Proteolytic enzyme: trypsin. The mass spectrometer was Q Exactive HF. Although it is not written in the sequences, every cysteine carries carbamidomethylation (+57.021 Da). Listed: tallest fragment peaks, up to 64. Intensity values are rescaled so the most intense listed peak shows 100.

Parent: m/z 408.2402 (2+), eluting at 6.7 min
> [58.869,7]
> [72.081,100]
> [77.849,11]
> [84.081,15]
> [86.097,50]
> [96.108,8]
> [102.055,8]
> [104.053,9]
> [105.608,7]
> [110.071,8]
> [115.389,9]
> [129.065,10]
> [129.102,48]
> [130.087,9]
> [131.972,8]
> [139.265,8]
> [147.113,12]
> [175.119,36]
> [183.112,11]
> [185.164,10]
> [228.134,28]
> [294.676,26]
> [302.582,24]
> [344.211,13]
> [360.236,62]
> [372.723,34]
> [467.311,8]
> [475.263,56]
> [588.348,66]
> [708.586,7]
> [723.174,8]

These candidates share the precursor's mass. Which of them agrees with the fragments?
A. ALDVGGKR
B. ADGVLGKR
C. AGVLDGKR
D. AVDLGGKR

AGVLDGKR, choice C. Matching b and y ions: 3 for A, 3 for B, 9 for C and 3 for D.

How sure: 99%
Ions assigned: 72.081 imm V; 588.348 y5; 360.236 y3; 475.263 y4; 86.097 imm L/I; 175.119 y1; 372.723 y7 2+; 228.134 b3; 294.676 y5 2+; 84.081 imm K-NH3; 344.211 y6 2+; 129.065 b2